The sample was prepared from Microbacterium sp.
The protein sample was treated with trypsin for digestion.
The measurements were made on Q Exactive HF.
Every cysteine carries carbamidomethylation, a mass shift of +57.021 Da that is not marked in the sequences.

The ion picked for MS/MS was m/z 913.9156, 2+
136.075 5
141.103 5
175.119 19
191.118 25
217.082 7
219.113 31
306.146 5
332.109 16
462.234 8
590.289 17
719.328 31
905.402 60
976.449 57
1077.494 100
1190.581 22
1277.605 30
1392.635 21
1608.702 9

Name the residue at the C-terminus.
Arginine, R.

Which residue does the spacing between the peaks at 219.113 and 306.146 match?
The match is serine (S): gap 87.033, residue mass 87.032.

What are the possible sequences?
FASEDSLTAWEQSAER
Chance of being right: 0.99
Alternative assignments: none close

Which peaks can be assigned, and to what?
y1 +R = 175.119, y4 +SAE = 462.234, y5 +Q = 590.289, y6 +E = 719.328, y7 +W = 905.402, y8 +A = 976.449, y9 +T = 1077.494, y10 +L = 1190.581, y11 +S = 1277.605, y12 +D = 1392.635, y14 +SE = 1608.702, b2 +FA = 219.113, b3 +S = 306.146, a2 = 191.118, int(SE) = 217.082, int(SED) = 332.109